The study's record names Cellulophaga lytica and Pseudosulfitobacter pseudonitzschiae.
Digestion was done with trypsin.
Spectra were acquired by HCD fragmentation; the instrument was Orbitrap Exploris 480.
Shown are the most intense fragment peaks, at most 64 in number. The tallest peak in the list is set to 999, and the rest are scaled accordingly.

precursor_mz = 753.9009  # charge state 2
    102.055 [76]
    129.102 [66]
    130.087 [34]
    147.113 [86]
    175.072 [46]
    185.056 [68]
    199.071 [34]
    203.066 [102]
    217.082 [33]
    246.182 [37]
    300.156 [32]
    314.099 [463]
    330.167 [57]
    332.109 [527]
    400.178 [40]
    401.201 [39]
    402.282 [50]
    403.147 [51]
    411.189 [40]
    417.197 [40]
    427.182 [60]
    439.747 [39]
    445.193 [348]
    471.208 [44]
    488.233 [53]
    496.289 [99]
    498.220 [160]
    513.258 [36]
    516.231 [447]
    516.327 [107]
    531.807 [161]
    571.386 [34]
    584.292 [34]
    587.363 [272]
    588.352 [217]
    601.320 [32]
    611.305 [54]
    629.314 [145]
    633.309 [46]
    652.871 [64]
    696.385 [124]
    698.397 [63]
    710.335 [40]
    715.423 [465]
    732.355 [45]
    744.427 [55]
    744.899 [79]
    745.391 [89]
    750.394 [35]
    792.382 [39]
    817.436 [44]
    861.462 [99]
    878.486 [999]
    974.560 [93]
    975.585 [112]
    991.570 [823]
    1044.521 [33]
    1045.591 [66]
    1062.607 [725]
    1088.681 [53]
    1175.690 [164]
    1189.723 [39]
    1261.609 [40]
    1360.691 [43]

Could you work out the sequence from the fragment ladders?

A precursor at m/z 753.9009 with charge 2+ means a neutral mass of 1505.787 Da.

For the y series, read from the C-terminus and start from water plus a proton (19.018):
y1 147.113: +128.095 = K
y2 246.182: +99.069 = V
y3 402.282: +156.100 = R
y4 516.327: +114.045 = N
y5 587.363: +71.036 = A
y6 715.423: +128.060 = Q
y7 878.486: +163.063 = Y
y8 991.570: +113.084 = L/I
y9 1062.607: +71.037 = A
y10 1175.690: +113.083 = L/I
From the last y ion to the whole peptide (MH+): 331.10 = an unresolved gap

b ions in order from the N-terminus, measured from a proton (1.007):
b2 203.066: +202.059 = a mass that would fit A + M, or C + V, or D + S
b3 332.109: +129.043 = E
b4 445.193: +113.084 = L/I
b5 516.231: +71.038 = A
b6 629.314: +113.083 = L/I
b7 792.382: +163.068 = Y
b? 1261.609: +469.227 = an unresolved gap
b? 1360.691: +99.082 = V
End of the b ladder to MH+ - H2O: 128.09 = K

The steps fix {202.059}ELALYQANRVK, where a mass stands for residues that they leave open. Mass does not tell L from I, so L stands for either.

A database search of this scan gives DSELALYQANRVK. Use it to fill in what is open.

Gap 202.059 -> DS (202.059)
Total: 1505.784 Da calculated, 1505.787 Da from the precursor.

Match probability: 99%
Marked peaks: [(147.113, "y1"), (246.182, "y2"), (402.282, "y3"), (516.327, "y4"), (587.363, "y5"), (715.423, "y6"), (878.486, "y7"), (439.747, "y7^2"), (991.570, "y8"), (496.289, "y8^2"), (1062.607, "y9"), (531.807, "y9^2"), (1175.690, "y10"), (588.352, "y10^2"), (652.871, "y11^2"), (696.385, "y12^2"), (203.066, "b2"), (332.109, "b3"), (445.193, "b4"), (516.231, "b5"), (629.314, "b6"), (792.382, "b7"), (1261.609, "b11"), (1360.691, "b12"), (129.102, "y1-H2O"), (130.087, "y1-NH3"), (698.397, "y6-NH3"), (861.462, "y7-NH3"), (185.056, "b2-H2O"), (314.099, "b3-H2O"), (427.182, "b4-H2O"), (498.220, "b5-H2O"), (611.305, "b6-H2O"), (175.072, "a2"), (417.197, "a4"), (488.233, "a5"), (601.320, "a6"), (744.899, "prec-H2O^2"), (745.391, "prec-NH3^2"), (199.071, "internal SE-H2O"), (217.082, "internal SE"), (330.167, "internal SEL"), (401.201, "internal SELA"), (102.055, "imm. E")]